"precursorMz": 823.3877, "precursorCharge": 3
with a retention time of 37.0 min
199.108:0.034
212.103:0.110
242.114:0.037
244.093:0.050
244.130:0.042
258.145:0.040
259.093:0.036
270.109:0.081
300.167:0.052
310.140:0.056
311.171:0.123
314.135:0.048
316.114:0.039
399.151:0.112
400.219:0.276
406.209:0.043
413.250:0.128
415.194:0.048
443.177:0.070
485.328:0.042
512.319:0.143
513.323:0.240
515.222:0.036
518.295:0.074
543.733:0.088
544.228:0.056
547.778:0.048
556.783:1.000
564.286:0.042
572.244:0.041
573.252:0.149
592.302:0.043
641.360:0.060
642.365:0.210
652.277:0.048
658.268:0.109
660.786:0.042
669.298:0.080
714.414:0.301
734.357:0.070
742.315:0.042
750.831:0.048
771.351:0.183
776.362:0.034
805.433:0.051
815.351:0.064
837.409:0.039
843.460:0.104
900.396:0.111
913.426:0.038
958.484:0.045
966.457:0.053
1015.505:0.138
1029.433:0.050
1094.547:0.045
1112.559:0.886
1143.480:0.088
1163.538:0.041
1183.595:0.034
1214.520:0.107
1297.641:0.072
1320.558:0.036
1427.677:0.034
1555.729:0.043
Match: AAPTDETNIEEGGAPGDEPVK[GG]EK
Confidence in the match: fairly confident, 85%
Competing matches: AAPTDETNIEEGGAPGDEPVKEK[GG] (doubtful, 5%)
Molecular formula: C102H162N28O43
Error: +2.5 ppm
Share of listed intensity explained: 53%
Cleavages seen: 10 of 22
Species: Caenorhabditis elegans
Measured neutral mass: 2467.141 Da
Annotation (first sequence):
199.11 int PT
244.09 int EGG
258.15 y(2)-H2O
259.09 int EE
270.11 int PGD
314.14 int PTD
316.11 int EEG
399.15 int PGDE
443.18 int PTDE
518.30 y(3)
544.23 int PTDET
547.78 y(9)-H2O(2+)
556.78 y(9)(2+)
592.30 y(10)(2+)
658.27 int PTDETN
714.41 y(5)
843.46 y(6)
913.43 b(9)
958.48 y(7)
1015.51 y(8)
1094.55 y(9)-H2O
1112.56 y(9)
1163.54 y(21)(2+)
1183.60 y(10)
1297.64 y(12)
1555.73 y(14)

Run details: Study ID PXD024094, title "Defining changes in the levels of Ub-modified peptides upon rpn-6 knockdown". Organism: Caenorhabditis elegans. The protease used was trypsin. Spectra were acquired by HCD fragmentation; the instrument was Q Exactive HF.